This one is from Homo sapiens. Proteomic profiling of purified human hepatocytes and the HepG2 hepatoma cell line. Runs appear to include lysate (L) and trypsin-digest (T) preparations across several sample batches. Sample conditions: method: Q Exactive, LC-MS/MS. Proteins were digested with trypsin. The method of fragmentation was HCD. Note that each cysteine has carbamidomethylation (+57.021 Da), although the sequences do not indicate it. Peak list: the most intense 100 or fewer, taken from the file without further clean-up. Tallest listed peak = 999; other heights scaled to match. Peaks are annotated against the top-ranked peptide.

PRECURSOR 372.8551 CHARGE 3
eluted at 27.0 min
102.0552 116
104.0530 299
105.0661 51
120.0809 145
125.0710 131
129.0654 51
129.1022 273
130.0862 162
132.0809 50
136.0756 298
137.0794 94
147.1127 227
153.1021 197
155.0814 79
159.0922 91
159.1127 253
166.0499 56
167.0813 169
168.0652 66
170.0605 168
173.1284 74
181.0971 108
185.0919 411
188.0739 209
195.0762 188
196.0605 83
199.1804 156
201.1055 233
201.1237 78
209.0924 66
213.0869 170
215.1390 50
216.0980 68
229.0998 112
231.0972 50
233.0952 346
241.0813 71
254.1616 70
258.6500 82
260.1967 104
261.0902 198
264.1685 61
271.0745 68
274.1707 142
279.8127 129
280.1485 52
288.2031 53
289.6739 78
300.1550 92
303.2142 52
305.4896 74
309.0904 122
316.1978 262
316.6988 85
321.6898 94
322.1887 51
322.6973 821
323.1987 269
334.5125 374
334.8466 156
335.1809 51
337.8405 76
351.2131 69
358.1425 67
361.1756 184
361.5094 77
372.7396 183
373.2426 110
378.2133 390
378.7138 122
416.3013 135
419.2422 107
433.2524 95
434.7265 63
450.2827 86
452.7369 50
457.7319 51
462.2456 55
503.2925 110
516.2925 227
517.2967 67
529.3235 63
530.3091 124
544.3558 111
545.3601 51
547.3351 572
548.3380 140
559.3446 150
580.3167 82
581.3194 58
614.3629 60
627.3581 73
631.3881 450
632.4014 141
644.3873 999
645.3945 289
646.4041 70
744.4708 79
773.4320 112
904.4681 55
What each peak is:
mz,ion
147.1127,y1
450.2827,y3
547.3351,y4
274.1707,y4 2+
644.3873,y5
322.6973,y5 2+
773.4320,y6
904.4681,y7
452.7369,y7 2+
334.5125,y8 3+
213.0869,b2
129.1022,y1-H2O
130.0862,y1-NH3
433.2524,y3-NH3
529.3235,y4-H2O
530.3091,y4-NH3
627.3581,y5-NH3
378.2133,y6-H2O 2+
195.0762,b2-H2O
185.0919,a2
351.2131,internal PPR
358.1425,internal PME
102.0552,imm(E)
104.0530,imm(M)
120.0809,imm(F)
323.1987,y5 2+ isotope
334.8466,y8 3+ isotope
335.1809,y8 3+ 2nd isotope
378.7138,y6-H2O 2+ isotope
548.3380,y4 isotope
645.3945,y5 isotope
Best candidate: DPMEPPRFK
Estimated probability: 0.99
Could also be: n/a
Chemical formula: C50H77N13O14S
Theoretical neutral mass: 1115.5434 Da
Observed mass: 1115.543 Da